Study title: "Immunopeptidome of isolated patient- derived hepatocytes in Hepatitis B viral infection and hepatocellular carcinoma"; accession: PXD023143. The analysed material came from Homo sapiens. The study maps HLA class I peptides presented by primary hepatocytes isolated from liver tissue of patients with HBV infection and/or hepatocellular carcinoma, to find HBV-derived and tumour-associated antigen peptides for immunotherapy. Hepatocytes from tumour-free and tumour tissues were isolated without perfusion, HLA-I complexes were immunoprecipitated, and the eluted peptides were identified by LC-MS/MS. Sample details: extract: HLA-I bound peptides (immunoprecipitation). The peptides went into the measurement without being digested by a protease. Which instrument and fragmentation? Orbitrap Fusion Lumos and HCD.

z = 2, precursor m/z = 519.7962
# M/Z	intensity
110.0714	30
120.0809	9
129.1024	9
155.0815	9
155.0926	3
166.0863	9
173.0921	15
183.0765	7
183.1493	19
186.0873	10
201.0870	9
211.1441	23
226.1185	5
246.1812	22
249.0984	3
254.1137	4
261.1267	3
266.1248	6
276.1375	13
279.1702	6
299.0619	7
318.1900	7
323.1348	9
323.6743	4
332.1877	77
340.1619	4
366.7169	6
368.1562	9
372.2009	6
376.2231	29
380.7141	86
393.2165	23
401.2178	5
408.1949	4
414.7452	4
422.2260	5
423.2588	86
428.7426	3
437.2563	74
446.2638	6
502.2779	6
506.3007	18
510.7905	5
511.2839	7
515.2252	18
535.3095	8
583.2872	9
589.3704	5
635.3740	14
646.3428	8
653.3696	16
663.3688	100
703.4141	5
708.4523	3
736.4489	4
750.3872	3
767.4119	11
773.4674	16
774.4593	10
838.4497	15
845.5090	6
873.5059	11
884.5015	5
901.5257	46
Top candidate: HQRLQPLF
Confidence: 0.99
Also possible: -
Modifications: none | Molecular formula: C48H75N15O11 | Monoisotopic mass: 1037.5770 Da | Precursor mass error: +0.8 ppm | Matched intensity: 61% | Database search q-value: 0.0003 | Protein: Protein HID1 (HID1, Q8IV36) | Location: 474-481 | Organism: Homo sapiens | Order not shown by the fragments: none
Fragment annotation: 110.0714 Imm-H, 120.0809 Imm-F, 166.0863 y1, 183.1493 PL-CO internal, 211.1441 PL internal, 226.1185 QP internal, 249.0984 b2-NH3, 266.1248 b2, 279.1702 y2, 323.6743 b5-NH3++, 332.1877 b5++, 372.2009 b6-NH3++, 376.2231 y3, 380.7141 b6++, 422.2260 b3, 428.7426 b7-NH3++, 437.2563 b7++, 510.7905 prec-H2O++, 511.2839 prec-NH3++, 535.3095 b4, 635.3740 a5, 646.3428 b5-NH3, 663.3688 b5, 773.4674 y6, 845.5090 a7, 873.5059 b7, 884.5015 y7-NH3, 901.5257 y7